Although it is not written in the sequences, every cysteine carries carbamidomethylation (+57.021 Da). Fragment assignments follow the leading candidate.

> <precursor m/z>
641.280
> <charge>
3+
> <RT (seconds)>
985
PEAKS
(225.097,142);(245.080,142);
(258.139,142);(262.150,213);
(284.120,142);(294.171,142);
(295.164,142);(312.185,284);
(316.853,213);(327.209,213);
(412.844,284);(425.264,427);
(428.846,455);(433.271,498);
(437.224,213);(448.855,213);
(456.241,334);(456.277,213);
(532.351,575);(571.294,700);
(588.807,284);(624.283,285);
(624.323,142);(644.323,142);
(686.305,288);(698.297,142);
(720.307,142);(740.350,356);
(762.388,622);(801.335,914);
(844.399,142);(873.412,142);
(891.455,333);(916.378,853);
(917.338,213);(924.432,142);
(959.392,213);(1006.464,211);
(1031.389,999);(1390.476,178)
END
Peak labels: y4 433.271 | y5 532.351 | y7 762.388 | y8 891.455 | y9 1006.464 | b3 327.209 | b5 571.294 | b6 686.305 | b7 801.335 | b8 916.378 | b9 1031.389 | b12 1390.476 | y8-H2O(2+) 437.224
Putative IDs:
  RVAEDDDDDEDDVGTKK	very high
Chemical formula: C75H120N22O37
Calculated monoisotopic mass: 1920.8185 Da
Share of listed intensity explained: 53%
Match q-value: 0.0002
Protein: Prothymosin alpha (GSONMT00039419001, A0A060Z788)
Species: Oncorhynchus mykiss
Neutral mass: 1920.818 Da

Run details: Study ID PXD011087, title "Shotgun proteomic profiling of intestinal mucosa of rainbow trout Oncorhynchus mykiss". Organism: Oncorhynchus mykiss. Rainbow trout were bath-exposed to Yersinia ruckeri biotype 1 (CSF007-82) or biotype 2 (A7959-11), or mock-exposed to sterile broth, and the posterior intestinal mucosa was sampled to profile proteome changes. Pools of three fish form three biological replicates per group; these runs are the information-dependent acquisition runs at 3 days post exposure. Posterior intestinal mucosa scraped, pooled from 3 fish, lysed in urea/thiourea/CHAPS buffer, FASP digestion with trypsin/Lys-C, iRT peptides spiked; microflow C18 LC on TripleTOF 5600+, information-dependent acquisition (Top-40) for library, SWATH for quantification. Conditions of this sample: material: posterior intestinal mucosa; treatment: Yersinia ruckeri biotype 2 (A7959-11) bath exposure; time: 3 days post exposure; extract: FASP tryptic digest. Protease used: trypsin. Instrument of acquisition: TripleTOF 5600.